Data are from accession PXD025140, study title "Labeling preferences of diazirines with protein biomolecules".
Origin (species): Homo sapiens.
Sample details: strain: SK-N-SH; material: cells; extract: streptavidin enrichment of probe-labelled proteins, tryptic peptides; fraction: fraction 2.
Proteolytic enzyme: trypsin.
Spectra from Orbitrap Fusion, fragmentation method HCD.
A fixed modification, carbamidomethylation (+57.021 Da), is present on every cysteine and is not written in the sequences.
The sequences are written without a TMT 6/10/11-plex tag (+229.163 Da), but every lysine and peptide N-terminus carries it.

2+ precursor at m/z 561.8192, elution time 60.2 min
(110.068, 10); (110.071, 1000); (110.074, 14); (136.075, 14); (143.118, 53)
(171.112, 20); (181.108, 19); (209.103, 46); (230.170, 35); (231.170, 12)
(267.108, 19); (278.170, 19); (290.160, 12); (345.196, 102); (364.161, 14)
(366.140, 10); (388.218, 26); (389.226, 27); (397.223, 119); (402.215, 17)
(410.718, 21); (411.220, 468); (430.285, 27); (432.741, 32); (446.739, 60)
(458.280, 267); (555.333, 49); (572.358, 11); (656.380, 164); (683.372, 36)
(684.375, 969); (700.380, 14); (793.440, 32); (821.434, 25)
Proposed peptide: DLPEHAVL - 99%
Mods: only the fixed ones | Formula: C48[13C]4H84N11[15N]O15 | Share of listed intensity explained: 90% | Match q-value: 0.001 | From protein: Heterogeneous nuclear ribonucleoprotein U (HNRNPU, Q00839) | Residues: 627-634 | Observed mass: 1121.624 Da
Fragment annotation: 110.071 is imm. H | 143.118 is internal AV-CO | 171.112 is internal AV | 181.108 is internal HA-CO | 209.103 is internal HA | 230.170 is tag ion | 231.170 is y2 | 267.108 is internal EH | 345.196 is b1 | 364.161 is internal PEH | 402.215 is b5-H2O++ | 411.220 is b5++ | 430.285 is a2 | 446.739 is b6++ | 458.280 is b2 | 555.333 is b3 | 656.380 is a4 | 684.375 is b4 | 793.440 is a5 | 821.434 is b5